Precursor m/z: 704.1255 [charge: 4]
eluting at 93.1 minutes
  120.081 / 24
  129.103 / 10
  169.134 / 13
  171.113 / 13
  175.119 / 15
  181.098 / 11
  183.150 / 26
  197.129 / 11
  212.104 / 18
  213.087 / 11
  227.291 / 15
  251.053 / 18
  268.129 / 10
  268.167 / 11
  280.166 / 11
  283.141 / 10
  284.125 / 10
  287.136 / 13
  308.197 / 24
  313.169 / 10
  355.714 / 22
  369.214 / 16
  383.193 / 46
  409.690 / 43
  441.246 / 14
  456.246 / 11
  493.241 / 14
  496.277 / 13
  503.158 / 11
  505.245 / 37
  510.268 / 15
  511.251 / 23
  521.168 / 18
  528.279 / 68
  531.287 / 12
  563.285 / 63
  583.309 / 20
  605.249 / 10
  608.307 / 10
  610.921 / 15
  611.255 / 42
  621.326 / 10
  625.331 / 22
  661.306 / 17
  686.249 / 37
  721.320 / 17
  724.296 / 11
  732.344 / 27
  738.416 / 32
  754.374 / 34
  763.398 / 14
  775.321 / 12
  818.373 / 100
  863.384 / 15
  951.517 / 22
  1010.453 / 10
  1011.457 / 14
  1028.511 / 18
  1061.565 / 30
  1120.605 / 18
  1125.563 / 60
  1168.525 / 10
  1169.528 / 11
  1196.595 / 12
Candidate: IGAATNPIPVADISPTVAPPIPSEPM[+15.9949]NK (good)
Modified residues: oxidation on M26
Chemical formula: C125H205N31O40S
Monoisotopic mass: 2812.4681 Da
Backbone bonds with an ion: 11 of 27
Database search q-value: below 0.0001
Measured neutral mass: 2812.473 Da
Assignments:
  120.081 / 24 = none
  129.103 / 10 = y1-H2O
  169.134 / 13 = internal-PV-CO
  171.113 / 13 = b2
  175.119 / 15 = none
  181.098 / 11 = none
  183.150 / 26 = none
  197.129 / 11 = internal-PV
  212.104 / 18 = internal-NP
  213.087 / 11 = none
  227.291 / 15 = none
  251.053 / 18 = none
  268.129 / 10 = none
  268.167 / 11 = internal-PVA
  280.166 / 11 = none
  283.141 / 10 = none
  284.125 / 10 = none
  287.136 / 13 = internal-ATN
  308.197 / 24 = internal-PIP
  313.169 / 10 = none
  355.714 / 22 = none
  369.214 / 16 = internal-PTVA
  383.193 / 46 = internal-PVAD
  409.690 / 43 = y7²⁺
  441.246 / 14 = y4-CH4SO
  456.246 / 11 = none
  493.241 / 14 = none
  496.277 / 13 = internal-PVADI
  503.158 / 11 = none
  505.245 / 37 = y4
  510.268 / 15 = b6-H2O
  511.251 / 23 = b6-NH3
  521.168 / 18 = none
  528.279 / 68 = b6
  531.287 / 12 = y10-CH4SO²⁺
  563.285 / 63 = y10²⁺
  583.309 / 20 = internal-PVADIS
  605.249 / 10 = none
  608.307 / 10 = b7-NH3
  610.921 / 15 = none
  611.255 / 42 = none
  621.326 / 10 = internal-PPIPSE
  625.331 / 22 = b7
  661.306 / 17 = none
  686.249 / 37 = none
  721.320 / 17 = y6
  724.296 / 11 = none
  732.344 / 27 = none
  738.416 / 32 = b8
  754.374 / 34 = y7-CH4SO
  763.398 / 14 = none
  775.321 / 12 = none
  818.373 / 100 = y7
  863.384 / 15 = none
  951.517 / 22 = none
  1010.453 / 10 = none
  1011.457 / 14 = none
  1028.511 / 18 = y9
  1061.565 / 30 = y10-CH4SO
  1120.605 / 18 = b12
  1125.563 / 60 = y10
  1168.525 / 10 = none
  1169.528 / 11 = none
  1196.595 / 12 = y11

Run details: Sample species: Arabidopsis thaliana. Conditions of this sample: strain: Col-0; material: seedlings, 7-day-old; extract: streptavidin pull-down of biotinylated proteins, on-bead trypsin digest. Proteins were subjected to digestion with trypsin. Spectra were recorded on Orbitrap Exploris 480 using HCD fragmentation.